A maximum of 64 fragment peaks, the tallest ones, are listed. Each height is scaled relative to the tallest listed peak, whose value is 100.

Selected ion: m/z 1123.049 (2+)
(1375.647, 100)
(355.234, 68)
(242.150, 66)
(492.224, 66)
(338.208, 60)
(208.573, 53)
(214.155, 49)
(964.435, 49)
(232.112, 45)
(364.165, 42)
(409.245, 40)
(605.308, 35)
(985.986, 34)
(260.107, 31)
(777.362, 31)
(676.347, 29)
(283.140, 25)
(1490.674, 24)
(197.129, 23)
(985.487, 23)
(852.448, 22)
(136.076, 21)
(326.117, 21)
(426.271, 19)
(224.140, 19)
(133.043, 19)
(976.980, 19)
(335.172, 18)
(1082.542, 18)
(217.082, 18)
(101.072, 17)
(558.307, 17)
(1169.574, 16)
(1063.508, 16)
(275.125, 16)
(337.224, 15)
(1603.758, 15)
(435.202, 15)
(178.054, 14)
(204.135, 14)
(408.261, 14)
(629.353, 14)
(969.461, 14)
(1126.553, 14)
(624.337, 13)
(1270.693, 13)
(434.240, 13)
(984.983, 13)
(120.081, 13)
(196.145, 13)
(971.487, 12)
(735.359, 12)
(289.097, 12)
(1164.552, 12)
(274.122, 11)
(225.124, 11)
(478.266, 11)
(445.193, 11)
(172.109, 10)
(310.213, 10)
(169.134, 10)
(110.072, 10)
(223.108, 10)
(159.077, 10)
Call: QLLASELDPNTVC(+57.02)QALGAC(+57.02)GK
Chance of being right: 0.99
Modifications: carbamidomethylation on C13 and carbamidomethylation on C19 | Elemental formula: C93H157N27O33S2 | Theoretical neutral mass: 2244.0879 Da | Share of listed intensity explained: 64% | Backbone bonds with an ion: 15 of 20
Labelled peaks:
y2 204.14
y3 364.17
y4 435.20
y5 492.22
y6 605.31
y7 676.35
y9 964.44
y10 1063.51
y11 1164.55
y13 1375.65
y14 1490.67
y15 1603.76
b2 242.15
b3 355.23
b4 426.27
b2-H2O 224.14
b2-NH3 225.12
b3-H2O 337.22
b3-NH3 338.21
b4-H2O 408.26
b4-NH3 409.25
b6-H2O 624.34
b8-H2O 852.45
a1 101.07
a2 214.16
int. AS 159.08
int. SE 217.08
int. VC(+57.02)-CO 232.11
int. VC(+57.02) 260.11
int. C(+57.02)Q 289.10
int. SELD 445.19
imm(C(cam)) 133.04

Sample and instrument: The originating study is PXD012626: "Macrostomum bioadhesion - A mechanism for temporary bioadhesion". The sample material stems from Macrostomum lignano. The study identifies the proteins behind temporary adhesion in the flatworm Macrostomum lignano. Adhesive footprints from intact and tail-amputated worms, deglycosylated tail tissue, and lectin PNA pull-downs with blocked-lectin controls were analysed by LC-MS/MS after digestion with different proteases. Sample details: strain: DV1; material: tail tissue; extract: deglycosylated. Proteins were subjected to digestion with trypsin. The fragmentation method was HCD, and the measurements were made on Q Exactive.